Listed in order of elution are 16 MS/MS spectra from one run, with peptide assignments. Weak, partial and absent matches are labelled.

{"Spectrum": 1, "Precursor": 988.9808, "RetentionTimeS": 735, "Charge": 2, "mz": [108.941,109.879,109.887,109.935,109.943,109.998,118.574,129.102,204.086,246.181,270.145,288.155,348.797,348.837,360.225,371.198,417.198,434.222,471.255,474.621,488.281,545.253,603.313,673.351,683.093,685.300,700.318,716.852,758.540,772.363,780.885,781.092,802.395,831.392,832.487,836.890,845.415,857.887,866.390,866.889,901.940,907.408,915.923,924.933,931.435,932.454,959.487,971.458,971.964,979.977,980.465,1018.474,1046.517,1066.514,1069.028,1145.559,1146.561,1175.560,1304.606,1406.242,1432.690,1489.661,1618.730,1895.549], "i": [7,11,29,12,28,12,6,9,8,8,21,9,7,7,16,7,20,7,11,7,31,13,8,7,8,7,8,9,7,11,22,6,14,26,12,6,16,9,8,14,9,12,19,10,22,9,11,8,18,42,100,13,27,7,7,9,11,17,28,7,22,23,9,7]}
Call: none found

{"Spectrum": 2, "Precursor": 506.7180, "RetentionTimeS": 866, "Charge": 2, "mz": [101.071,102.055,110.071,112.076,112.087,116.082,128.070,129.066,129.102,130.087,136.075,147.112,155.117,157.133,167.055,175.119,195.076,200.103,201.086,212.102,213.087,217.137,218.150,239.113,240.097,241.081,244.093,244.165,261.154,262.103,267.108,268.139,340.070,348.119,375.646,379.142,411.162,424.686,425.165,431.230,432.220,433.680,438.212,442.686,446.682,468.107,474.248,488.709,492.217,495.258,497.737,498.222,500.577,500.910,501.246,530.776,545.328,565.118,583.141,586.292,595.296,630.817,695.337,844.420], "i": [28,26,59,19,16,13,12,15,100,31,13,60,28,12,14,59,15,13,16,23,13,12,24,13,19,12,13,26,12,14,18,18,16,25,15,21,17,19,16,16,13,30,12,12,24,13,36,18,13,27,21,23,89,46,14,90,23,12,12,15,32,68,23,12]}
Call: EREDLVAK with an iron(III) ion in place of three protons (+52.911 Da); the site is not settled 0.40
Marked peaks: 129.102: y1-H2O, 147.112: y1, 130.087: y1-NH3, 102.055: imm E, 218.150: y2, 545.328: y5, 112.087: imm R-NH3, 468.107: b3, 565.118: b4-H2O

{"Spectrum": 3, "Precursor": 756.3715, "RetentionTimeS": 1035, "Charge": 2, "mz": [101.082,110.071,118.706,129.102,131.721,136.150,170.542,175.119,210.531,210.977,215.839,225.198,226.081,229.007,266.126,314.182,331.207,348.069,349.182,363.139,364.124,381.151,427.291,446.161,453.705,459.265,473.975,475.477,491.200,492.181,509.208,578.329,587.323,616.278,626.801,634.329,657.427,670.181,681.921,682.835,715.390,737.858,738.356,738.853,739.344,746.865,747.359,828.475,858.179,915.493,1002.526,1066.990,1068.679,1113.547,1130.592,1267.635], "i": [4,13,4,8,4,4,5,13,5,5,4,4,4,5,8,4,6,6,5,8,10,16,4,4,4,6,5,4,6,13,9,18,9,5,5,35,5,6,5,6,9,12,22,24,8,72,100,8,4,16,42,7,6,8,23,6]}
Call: QDHQSSLQQQGVR with an M+1 precursor 0.99
PTMs: none | Bonds covered: 10 of 12 | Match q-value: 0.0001
Marked peaks: 747.359: p-NH3 2+, 746.865: p-H2O 2+, 1002.526: y9, 634.329: y11 2+, 1130.592: y10, 915.493: y8, 381.151: b3, 175.119: y1, 492.181: b4-NH3, 110.071: imm H, 364.124: b3-NH3, 587.323: y5, 715.390: y6, 509.208: b4, 828.475: y7, 363.139: b3-H2O, 1113.547: y10-NH3, 266.126: int HQ, 459.265: y4, 1267.635: y11, 331.207: y3, 491.200: b4-H2O, 682.835: y12-H2O 2+, 226.081: b2-H2O, 314.182: y3-NH3, 453.705: b8-H2O 2+

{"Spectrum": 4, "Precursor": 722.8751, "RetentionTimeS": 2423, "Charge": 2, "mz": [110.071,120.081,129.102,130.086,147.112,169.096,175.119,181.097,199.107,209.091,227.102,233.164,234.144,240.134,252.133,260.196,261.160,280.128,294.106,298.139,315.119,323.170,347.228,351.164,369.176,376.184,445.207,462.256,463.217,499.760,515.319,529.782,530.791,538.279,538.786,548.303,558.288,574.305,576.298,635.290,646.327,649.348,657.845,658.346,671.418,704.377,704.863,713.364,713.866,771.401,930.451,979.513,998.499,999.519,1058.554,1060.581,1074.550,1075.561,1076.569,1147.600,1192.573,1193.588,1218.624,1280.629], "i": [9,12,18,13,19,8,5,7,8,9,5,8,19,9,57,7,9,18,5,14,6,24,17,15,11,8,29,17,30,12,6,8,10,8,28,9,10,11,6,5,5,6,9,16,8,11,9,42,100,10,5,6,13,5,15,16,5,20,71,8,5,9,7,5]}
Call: EPAAP[+15.9949]YERPALSK 0.45
Marked peaks: 713.866: p-H2O 2+, 1076.569: y9, 538.786: y9 2+, 234.144: y2, 147.112: y1, 280.128: b3-H2O, 129.102: y1-H2O, 347.228: y3, 658.346: y12 2+, 1058.554: y9-H2O, 351.164: b4-H2O, 298.139: b3, 130.086: y1-NH3, 369.176: b4, 574.305: y10 2+, 209.091: b2-H2O, 240.134: int PAA, 1193.588: b11-H2O, 1147.600: y10, 169.096: int PA, 671.418: y6, 199.107: a2, 529.782: y9-H2O 2+, 649.348: y12-H2O 2+, 515.319: y5, 1280.629: b12-H2O, 227.102: b2

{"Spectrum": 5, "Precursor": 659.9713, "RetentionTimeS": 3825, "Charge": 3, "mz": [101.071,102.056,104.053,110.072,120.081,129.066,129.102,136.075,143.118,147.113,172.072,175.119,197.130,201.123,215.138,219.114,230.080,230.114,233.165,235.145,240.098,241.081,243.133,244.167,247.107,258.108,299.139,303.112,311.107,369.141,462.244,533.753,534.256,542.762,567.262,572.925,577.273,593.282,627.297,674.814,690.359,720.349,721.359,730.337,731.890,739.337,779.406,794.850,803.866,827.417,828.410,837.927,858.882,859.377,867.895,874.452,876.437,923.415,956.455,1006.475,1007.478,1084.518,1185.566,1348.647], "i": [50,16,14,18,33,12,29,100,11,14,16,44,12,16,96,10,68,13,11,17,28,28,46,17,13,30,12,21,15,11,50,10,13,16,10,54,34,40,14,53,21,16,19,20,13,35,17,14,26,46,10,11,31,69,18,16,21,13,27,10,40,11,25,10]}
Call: LEQEEYTQEHIDWTR with an M+1 precursor 0.99
PTMs: none | Bonds covered: 12 of 14 | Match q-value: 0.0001
Marked peaks: 136.075: imm Y, 215.138: a2, 859.377: y13-NH3 2+, 674.814: y10 2+, 101.071: imm Q, 462.244: y3, 243.133: b2, 827.417: y6, 175.119: y1, 593.282: y9 2+, 739.337: y11 2+, 577.273: y4, 858.882: y13-H2O 2+, 258.108: int EQ, 240.098: int EQ-H2O, 956.455: y7, 803.866: y12 2+, 1185.566: y9, 690.359: y5, 730.337: y11-H2O 2+, 867.895: y13 2+, 110.072: imm H, 102.056: imm E, 542.762: y8 2+, 794.850: y12-H2O 2+, 923.415: y14-H2O 2+, 230.114: int TQ, 534.256: y8-NH3 2+, 1084.518: y8, 1348.647: y10, 533.753: y8-H2O 2+

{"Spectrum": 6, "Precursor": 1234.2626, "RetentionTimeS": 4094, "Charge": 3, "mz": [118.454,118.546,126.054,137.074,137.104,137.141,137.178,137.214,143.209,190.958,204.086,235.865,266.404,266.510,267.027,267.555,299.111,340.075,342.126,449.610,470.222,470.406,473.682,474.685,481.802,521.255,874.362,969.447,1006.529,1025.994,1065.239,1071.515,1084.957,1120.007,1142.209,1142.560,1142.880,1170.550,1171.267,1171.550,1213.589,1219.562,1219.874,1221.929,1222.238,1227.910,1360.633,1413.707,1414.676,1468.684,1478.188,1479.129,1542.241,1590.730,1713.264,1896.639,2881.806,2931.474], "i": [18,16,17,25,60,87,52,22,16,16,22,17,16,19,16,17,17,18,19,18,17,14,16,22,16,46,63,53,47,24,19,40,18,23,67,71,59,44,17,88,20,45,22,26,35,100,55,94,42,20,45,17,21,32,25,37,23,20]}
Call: TSSPDEKEPEVIRPQEDITSTPAGEEIKDEASSK with an M+1 precursor 0.60
Marked peaks: 1227.910: p-H2O 3+, 1413.707: y26 2+, 1142.209: y31 3+, 874.362: b8, 1360.633: y13, 969.447: b17 2+, 521.255: y5, 1478.188: y27 2+, 1170.550: b21 2+, 1025.994: b18 2+, 1120.007: b20 2+, 1542.241: y28 2+, 1468.684: b27 2+, 342.126: int PDE, 470.222: int PDEK

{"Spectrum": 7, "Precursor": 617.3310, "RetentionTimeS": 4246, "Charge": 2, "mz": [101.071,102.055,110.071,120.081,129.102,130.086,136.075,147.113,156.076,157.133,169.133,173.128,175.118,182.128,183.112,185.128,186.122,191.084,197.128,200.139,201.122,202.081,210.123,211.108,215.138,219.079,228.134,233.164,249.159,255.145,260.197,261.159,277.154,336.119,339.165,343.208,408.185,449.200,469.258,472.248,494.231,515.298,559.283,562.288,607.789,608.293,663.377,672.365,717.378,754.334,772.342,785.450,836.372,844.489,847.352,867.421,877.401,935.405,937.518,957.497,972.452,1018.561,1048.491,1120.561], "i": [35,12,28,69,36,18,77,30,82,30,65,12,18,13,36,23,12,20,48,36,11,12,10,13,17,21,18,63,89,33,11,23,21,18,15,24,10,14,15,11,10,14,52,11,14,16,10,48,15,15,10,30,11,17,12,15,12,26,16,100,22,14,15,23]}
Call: LYGDLLSQ[+0.9840]PAR 0.90
PTMs: deamidation on Q8 | Error: +5.9 ppm | Bonds covered: 8 of 10 | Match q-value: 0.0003
Marked peaks: 957.497: y9, 249.159: a2, 136.075: imm Y, 559.283: y5, 672.365: y6, 785.450: y7, 343.208: y3, 1120.561: y10, 277.154: b2, 175.118: y1, 336.119: int YGD, 449.200: b4, 562.288: b5, 472.248: y4

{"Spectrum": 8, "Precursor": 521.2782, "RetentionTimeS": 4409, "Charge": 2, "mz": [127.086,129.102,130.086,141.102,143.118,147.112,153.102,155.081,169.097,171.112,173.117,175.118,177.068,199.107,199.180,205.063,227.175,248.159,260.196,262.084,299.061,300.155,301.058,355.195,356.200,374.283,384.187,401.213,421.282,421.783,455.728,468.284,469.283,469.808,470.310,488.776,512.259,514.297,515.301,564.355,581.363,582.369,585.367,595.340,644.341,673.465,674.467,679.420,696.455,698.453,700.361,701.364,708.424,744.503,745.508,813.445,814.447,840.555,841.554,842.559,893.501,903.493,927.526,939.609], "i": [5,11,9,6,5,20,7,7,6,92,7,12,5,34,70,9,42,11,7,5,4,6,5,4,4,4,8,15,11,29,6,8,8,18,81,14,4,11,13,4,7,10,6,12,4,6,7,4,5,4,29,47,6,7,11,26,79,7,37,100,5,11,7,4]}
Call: M[+15.9949]GGALSFLTK with an M+1 precursor 0.90
PTMs: oxidation on M1 | Bonds covered: 7 of 9 | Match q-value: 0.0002
Marked peaks: 147.112: y1, 488.776: p-CH4SO 2+, 595.340: y5, 129.102: y1-H2O, 248.159: y2, 205.063: b2, 130.086: y1-NH3, 708.424: y6, 262.084: b3, 177.068: a2, 893.501: y9, 512.259: p-NH3 2+

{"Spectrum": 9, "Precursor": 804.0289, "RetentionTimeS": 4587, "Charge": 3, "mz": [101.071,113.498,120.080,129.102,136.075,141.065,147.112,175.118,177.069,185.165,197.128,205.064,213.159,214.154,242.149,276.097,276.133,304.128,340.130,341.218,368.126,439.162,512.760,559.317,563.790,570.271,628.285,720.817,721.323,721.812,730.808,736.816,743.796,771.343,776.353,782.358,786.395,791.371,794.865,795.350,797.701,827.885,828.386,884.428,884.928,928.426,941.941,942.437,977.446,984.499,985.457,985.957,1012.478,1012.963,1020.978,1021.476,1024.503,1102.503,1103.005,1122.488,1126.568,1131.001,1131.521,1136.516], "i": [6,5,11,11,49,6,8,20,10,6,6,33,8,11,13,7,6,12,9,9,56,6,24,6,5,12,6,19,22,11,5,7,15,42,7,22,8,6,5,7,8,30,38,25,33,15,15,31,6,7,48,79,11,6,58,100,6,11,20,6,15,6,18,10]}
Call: M[+15.9949]GYASDLLTGEDDFREGTSATR with an M+2 precursor 0.99
PTMs: oxidation on M1 | Bonds covered: 11 of 21 | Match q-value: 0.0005
Marked peaks: 1021.476: y19 2+ M+1, 985.957: y18 2+ M+1, 1020.978: y19 2+, 368.126: b3, 136.075: imm Y, 985.457: y18 2+, 771.343: y14 2+, 828.386: y15 2+ M+1, 205.064: b2, 884.928: y16 2+ M+1, 942.437: y17 2+ M+1, 827.885: y15 2+, 884.428: y16 2+, 512.760: y9 2+, 721.323: y13 2+ M+1, 175.118: y1, 1103.005: y20 2+ M+1, 720.817: y13 2+, 941.941: y17 2+, 570.271: y10 2+, 304.128: b3-CH4SO, 120.080: imm F, 1102.503: y20 2+, 177.069: a2, 340.130: a3, 439.162: b4, 141.065: b2-CH4SO, 1024.503: y9

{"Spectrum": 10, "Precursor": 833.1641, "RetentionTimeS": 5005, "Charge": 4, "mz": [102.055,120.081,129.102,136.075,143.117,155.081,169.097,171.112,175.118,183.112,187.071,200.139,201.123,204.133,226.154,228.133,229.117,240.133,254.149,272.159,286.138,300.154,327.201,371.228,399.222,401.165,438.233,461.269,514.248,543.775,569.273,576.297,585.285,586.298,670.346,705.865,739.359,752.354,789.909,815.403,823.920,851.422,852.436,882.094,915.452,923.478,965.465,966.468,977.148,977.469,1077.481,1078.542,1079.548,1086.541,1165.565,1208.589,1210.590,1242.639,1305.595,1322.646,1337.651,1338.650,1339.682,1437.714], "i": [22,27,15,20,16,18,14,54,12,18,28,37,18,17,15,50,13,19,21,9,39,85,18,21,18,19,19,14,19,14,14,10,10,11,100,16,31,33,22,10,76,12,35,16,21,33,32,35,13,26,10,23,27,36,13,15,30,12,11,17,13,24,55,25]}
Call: LGEVDAVDLSSDGSKEFPAAPGVYAIYDKEGK with an M+2 precursor 0.99
PTMs: none | Bonds covered: 18 of 31 | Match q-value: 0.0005
Marked peaks: 670.346: y12 2+, 300.154: b3, 1339.682: y12, 171.112: b2, 286.138: int GEV, 852.436: y7, 923.478: y8, 739.359: y6, 187.071: int GE, 120.081: imm F, 102.055: imm E, 789.909: y15 2+, 254.149: int PGV, 371.228: a4, 136.075: imm Y, 514.248: b5, 401.165: int GEVD, 240.133: int PAA, 399.222: b4, 155.081: int PG, 201.123: int LS, 183.112: int LS-H2O, 204.133: y2, 1322.646: y25 2+, 705.865: y13 2+, 143.117: a2, 882.094: y25 3+, 1208.589: y23 2+, 129.102: y1-H2O, 543.775: y9 2+, 169.097: int PA, 461.269: y4, 229.117: int EV, 1242.639: y11, 585.285: b6, 576.297: y5, 272.159: a3

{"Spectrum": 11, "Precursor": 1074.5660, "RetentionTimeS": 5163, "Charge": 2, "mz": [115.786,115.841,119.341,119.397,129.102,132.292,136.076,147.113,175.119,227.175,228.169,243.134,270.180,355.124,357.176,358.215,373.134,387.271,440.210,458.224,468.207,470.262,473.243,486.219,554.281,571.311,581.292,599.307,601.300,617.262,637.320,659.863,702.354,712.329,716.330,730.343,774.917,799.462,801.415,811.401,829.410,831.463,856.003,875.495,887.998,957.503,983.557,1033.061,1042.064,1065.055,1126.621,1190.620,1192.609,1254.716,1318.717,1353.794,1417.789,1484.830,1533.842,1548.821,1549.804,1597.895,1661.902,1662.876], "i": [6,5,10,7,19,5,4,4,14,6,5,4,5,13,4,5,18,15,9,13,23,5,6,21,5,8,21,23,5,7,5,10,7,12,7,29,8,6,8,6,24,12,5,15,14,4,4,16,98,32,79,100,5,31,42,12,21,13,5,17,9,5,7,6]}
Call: EGADILMVKPAM[+15.9949]PYLDVIR with an M+1 precursor 0.98
PTMs: oxidation on M12 | Bonds covered: 9 of 18 | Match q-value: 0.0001
Marked peaks: 1190.620: y10, 1042.064: p-CH4SO 2+, 1126.621: y10-CH4SO, 1318.717: y11, 1065.055: p-H2O 2+, 1254.716: y11-CH4SO, 730.343: b7, 829.410: b8, 468.207: b5-H2O, 599.307: b6, 581.292: b6-H2O, 486.219: b5, 1417.789: y12, 373.134: b4, 1548.821: y13, 875.495: y7, 387.271: y3, 887.998: y15 2+, 175.119: y1, 458.224: a5, 1484.830: y13-CH4SO, 355.124: b4-H2O, 1353.794: y12-CH4SO, 712.329: b7-H2O, 831.463: y14 2+, 659.863: y11 2+, 774.917: y13 2+, 571.311: a6, 801.415: a8, 1661.902: y14, 799.462: y14-CH4SO 2+, 473.243: int DILM, 227.175: int IL, 811.401: b8-H2O, 856.003: y15-CH4SO 2+, 358.215: int ILM, 228.169: int VK, 357.176: int GADI, 957.503: b9, 136.076: imm Y

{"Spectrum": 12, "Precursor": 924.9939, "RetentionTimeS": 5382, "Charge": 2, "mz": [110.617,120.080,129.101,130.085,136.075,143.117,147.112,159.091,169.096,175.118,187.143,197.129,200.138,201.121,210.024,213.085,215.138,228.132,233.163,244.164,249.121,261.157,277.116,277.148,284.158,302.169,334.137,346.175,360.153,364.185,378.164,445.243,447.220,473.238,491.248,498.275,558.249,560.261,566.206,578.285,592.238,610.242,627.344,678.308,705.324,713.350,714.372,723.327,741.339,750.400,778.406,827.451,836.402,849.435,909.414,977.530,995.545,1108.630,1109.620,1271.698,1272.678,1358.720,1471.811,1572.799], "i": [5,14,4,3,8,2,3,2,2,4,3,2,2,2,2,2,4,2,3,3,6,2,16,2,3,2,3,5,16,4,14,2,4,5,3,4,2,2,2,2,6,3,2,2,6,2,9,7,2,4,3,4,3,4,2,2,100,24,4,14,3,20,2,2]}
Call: FETLSYLPALSQD[-18.0106]ALAK 0.70 / FETLSYLPALS[-18.0106]QDALAK 0.15
Marked peaks for the leading candidate: 995.545: y10, 1108.630: y11, 1358.720: y13, 360.153: b3-H2O, 277.116: b2, 120.080: imm F, 1271.698: y12, 378.164: b3, 714.372: y7, 136.075: imm Y, 723.327: b6-H2O, 249.121: a2, 473.238: b4-H2O, 346.175: int LSY-H2O, 129.101: y1-H2O, 364.185: int LSY, 498.275: y10 2+, 827.451: y8, 215.138: int TL, 147.112: y1, 187.143: int TL-CO, 836.402: b7-H2O, 130.085: y1-NH3, 284.158: int TLS-H2O, 491.248: b4, 778.406: y15-NH3 2+, 200.138: y2-H2O, 169.096: int PA, 445.243: int YLPA, 627.344: y6, 197.129: int TL-H2O, 302.169: int TLS, 1471.811: y14, 977.530: y10-H2O, 560.261: b5-H2O, 713.350: a6, 741.339: b6, 201.121: y2-NH3, 578.285: b5

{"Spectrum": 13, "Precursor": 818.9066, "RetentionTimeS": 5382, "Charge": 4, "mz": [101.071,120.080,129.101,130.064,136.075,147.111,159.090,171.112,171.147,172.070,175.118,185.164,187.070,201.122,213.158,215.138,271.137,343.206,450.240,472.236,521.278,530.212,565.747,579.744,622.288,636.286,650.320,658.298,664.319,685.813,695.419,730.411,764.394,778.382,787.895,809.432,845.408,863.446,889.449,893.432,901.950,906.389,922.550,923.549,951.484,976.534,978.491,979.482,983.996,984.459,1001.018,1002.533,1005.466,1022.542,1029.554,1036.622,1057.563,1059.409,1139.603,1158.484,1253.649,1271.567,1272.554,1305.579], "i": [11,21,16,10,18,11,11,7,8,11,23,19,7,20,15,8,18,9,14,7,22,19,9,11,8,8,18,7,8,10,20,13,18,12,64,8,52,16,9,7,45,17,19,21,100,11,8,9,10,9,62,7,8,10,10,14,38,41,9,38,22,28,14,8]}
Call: KEDVDAGGDGDVLVVLDLRPDDSLQEAGFAR with an M+1 precursor 0.99
PTMs: none | Bonds covered: 16 of 30 | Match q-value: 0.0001
Marked peaks: 951.484: y17 2+, 787.895: y14 2+, 1001.018: y18 2+, 845.408: y15 2+, 901.950: y16 2+, 1059.409: b11, 1158.484: b12, 1057.563: y19 2+, 1271.567: b13, 175.118: y1, 521.278: y5, 120.080: imm F, 201.122: int SL, 530.212: b11 2+, 185.164: int VL-CO, 650.320: y6, 213.158: int VL, 450.240: y4, 778.382: y7, 101.071: imm Q, 579.744: b12 2+, 685.813: b14 2+, 983.996: b19 2+, 636.286: b13 2+, 978.491: y9, 472.236: b4, 658.298: b6, 893.432: y16-NH3 2+, 187.070: int DA

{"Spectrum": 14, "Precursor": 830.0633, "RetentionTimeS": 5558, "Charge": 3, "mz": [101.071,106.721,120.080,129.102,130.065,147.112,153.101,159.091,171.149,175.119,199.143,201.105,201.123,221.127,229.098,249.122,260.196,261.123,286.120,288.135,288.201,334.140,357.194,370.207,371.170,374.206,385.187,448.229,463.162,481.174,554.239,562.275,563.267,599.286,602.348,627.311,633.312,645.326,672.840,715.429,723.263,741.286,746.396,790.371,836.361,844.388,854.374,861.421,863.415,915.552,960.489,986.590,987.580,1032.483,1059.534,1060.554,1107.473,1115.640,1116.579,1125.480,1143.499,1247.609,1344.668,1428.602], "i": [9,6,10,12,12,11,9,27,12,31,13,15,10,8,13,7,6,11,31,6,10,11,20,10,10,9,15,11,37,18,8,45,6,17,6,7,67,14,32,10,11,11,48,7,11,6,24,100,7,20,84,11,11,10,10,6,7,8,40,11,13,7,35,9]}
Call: EFGM[+15.9949]PYISTTPMGVVDIANC[+57.0215]IR with an M+1 precursor 0.99
PTMs: oxidation on M4 and carbamidomethylation on C20 | Bonds covered: 16 of 21 | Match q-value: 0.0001
Marked peaks: 861.421: y7, 960.489: y8, 633.312: y5, 746.396: y6, 562.275: y4, 1116.579: y10, 463.162: b4-H2O, 1344.668: y12, 672.840: y12 2+, 175.119: y1, 286.120: int PMG, 854.374: b7, 481.174: b4, 599.286: int PMGVVD, 201.105: int PM-CO, 385.187: int PMGV, 1143.499: b10, 229.098: int PM, 199.143: int VV, 171.149: int VV-CO, 836.361: b7-H2O, 261.123: int PY, 334.140: b3, 741.286: b6, 1125.480: b10-H2O, 448.229: y3, 120.080: imm F, 288.201: y2, 201.123: int IS, 374.206: int PYI, 1428.602: b13, 1247.609: y11, 790.371: b7-CH4SO, 249.122: a2, 844.388: y7-NH3, 288.135: int MGV

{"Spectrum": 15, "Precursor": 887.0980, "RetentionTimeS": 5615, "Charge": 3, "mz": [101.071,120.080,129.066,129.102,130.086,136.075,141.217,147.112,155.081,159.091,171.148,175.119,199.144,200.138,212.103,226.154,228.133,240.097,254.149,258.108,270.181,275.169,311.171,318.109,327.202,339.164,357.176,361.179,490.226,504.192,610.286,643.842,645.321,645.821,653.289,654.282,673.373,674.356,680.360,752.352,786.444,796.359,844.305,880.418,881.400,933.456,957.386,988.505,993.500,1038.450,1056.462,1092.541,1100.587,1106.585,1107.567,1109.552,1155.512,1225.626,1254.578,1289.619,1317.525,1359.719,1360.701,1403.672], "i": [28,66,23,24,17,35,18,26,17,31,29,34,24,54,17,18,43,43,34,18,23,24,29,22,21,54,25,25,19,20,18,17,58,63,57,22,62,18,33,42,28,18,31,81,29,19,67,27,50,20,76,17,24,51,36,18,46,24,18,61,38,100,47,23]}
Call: EHAEDFDLVVVNPC[+57.0215]M[+15.9949]VLGPMLQK with an M+2 precursor 0.90
PTMs: carbamidomethylation on C14 and oxidation on M15 | Bonds covered: 10 of 22 | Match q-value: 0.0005
Marked peaks: 880.418: p-H2O 3+, 1056.462: b9, 957.386: b8, 120.080: imm F, 645.821: y11 2+ M+1, 673.373: y6, 1289.619: y11, 645.321: y11 2+, 1155.512: b10, 844.305: b7, 311.171: int VNP, 101.071: imm Q, 786.444: y7, 147.112: y1, 1225.626: y11-CH4SO, 275.169: y2, 129.102: y1-H2O, 270.181: int VLG, 1403.672: y12, 504.192: int PC[+57.0215]M[+15.9949]V, 1038.450: b9-H2O, 1254.578: b11, 130.086: y1-NH3
Looks chimeric with: EQVFSTYSDNQPGVLIQVYEGER, charge 3, m/z 886.76; its peaks: 175.119: y1, 258.108: b2, 357.176: b3, 361.179: y3, 752.352: y6, 1359.719: y12

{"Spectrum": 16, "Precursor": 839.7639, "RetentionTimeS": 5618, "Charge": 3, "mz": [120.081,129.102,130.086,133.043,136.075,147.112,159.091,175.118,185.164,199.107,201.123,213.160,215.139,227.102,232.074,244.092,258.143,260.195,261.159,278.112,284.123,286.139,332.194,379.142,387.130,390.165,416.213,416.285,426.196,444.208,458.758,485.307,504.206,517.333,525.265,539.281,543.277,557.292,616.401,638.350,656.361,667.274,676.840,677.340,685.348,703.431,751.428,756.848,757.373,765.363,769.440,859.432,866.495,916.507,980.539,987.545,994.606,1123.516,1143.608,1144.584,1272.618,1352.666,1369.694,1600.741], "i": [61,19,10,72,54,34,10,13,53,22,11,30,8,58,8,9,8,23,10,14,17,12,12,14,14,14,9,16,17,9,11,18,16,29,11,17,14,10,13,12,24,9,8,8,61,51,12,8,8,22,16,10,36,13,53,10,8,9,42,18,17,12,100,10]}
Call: VLSADGILFAC[+57.0215]PEYNYSVTGVLK with an M+1 precursor 0.99
PTMs: carbamidomethylation on C11 | Bonds covered: 16 of 22 | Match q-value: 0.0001
Marked peaks: 1369.694: y12, 133.043: imm C(cam), 685.348: y12 2+, 120.081: imm F, 227.102: int PE, 136.075: imm Y, 980.539: y9, 185.164: a2, 703.431: y7, 1143.608: y10, 866.495: y8, 147.112: y1, 213.160: b2, 517.333: y5, 656.361: b7, 260.195: y2, 765.363: y13 2+, 199.107: int PE-CO, 129.102: y1-H2O, 416.285: y4, 504.206: int PEYN, 769.440: b8, 390.165: int PEY, 543.277: b6, 278.112: int YN, 379.142: int FAC[+57.0215], 387.130: int C[+57.0215]PE, 916.507: b9, 616.401: y6, 638.350: b7-H2O, 286.139: int DGI, 751.428: b8-H2O, 1352.666: y12-NH3, 332.194: int LFA, 525.265: b6-H2O, 201.123: int LS, 130.086: y1-NH3, 987.545: b10, 261.159: int LF, 1600.741: y14, 667.274: int PEYNY, 244.092: int ADG, 677.340: y12-NH3 2+ M+1, 756.848: y13-NH3 2+, 676.840: y12-NH3 2+, 258.143: int VTG, 232.074: int AC[+57.0215]

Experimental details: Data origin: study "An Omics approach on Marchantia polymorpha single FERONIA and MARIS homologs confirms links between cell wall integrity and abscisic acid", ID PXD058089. Source organism: Marchantia polymorpha. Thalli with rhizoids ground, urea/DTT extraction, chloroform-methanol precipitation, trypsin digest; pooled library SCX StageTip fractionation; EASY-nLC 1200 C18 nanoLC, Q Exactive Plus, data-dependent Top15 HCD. Experimental condition: run type: fraction series; material: thallus with rhizoids; pooled conditions: Tak-1, Tak-2, Mpfer-1, Mpmri-1; extract: strong cation exchange fractionation; fraction: SCX fraction 7. The sample was digested using trypsin. Instrument used: Q Exactive Plus. Fragmentation used: HCD.